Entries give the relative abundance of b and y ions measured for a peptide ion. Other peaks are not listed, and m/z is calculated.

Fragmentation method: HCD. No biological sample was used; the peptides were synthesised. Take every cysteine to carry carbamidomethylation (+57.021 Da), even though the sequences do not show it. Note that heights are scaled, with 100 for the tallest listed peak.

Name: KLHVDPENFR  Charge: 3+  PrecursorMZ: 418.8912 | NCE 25
175.119	3	y1
297.174	58	b5 2+
322.187	8	y2
331.666	100	y5 2+
345.700	3	b6 2+
379.245	15	b3
389.180	6	y6 2+
410.222	8	b7 2+
436.230	38	y3
478.314	6	b4
507.244	5	y8 2+
563.786	4	y9 2+
565.273	19	y4
593.341	31	b5
662.326	82	y5
777.353	9	y6

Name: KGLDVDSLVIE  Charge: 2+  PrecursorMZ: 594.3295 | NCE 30
148.060	35	y1
261.145	62	y2
360.213	1	y3
414.235	3	b4
414.727	2	b8 2+
464.261	2	b9 2+
513.303	6	b5
628.330	5	b6
715.362	10	b7
828.446	52	b8
927.515	100	b9
1040.599	13	b10

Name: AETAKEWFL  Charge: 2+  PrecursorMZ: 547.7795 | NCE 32
132.102	100	y1
201.087	92	b2
279.170	41	y2
302.135	23	b3
501.267	11	b5
630.309	17	b6
722.387	21	y5
793.424	15	y6
816.389	58	b7
894.472	43	y7